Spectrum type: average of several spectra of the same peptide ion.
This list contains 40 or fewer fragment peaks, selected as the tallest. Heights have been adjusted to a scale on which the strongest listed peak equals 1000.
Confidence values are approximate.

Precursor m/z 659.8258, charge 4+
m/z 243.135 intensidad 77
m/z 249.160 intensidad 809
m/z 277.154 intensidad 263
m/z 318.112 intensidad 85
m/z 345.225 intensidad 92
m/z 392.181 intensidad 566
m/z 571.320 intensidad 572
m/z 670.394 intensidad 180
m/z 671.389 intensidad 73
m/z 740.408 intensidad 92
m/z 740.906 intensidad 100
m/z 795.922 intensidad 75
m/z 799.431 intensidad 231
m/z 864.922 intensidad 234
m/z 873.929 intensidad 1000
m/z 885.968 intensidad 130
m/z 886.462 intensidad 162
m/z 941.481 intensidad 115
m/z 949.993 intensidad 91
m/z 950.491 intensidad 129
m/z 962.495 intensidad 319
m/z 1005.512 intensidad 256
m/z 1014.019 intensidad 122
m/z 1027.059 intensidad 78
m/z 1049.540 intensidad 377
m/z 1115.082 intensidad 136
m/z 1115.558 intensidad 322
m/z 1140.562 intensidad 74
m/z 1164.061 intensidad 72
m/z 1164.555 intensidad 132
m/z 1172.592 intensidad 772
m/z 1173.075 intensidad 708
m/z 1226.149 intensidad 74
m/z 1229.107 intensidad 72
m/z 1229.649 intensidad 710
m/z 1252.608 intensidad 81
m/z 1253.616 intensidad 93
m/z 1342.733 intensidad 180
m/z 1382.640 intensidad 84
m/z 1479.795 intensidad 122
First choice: YLDM(ox)AQQYQHLGPLYEVPEGLR
Match probability: 99%
PTMs: oxidation on M4
From protein: Fatty acid oxidation complex subunit alpha (fadB, P21177)
Residues: 683-704
Residues the ladder does not order: Y1-L2, Y8-Q9, G12-L14, P18-E19, G20-R22
Ions assigned:
345.225: y3
571.320: y5
670.394: y6
799.431: y7
962.495: y8
1229.649: y11
1342.733: y12
1479.795: y13
740.408: y13++
885.968: y15++
949.993: y16++
1014.019: y17++
1049.540: y18++
277.154: b2
392.181: b3
795.922: y14-NH3++
941.481: y16-NH3++
1005.512: y17-NH3++
249.160: a2
671.389: y6 isotope
740.906: y13++ isotope
886.462: y15++ isotope
950.491: y16++ isotope

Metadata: The sample was prepared from Escherichia coli. Fragmented using HCD.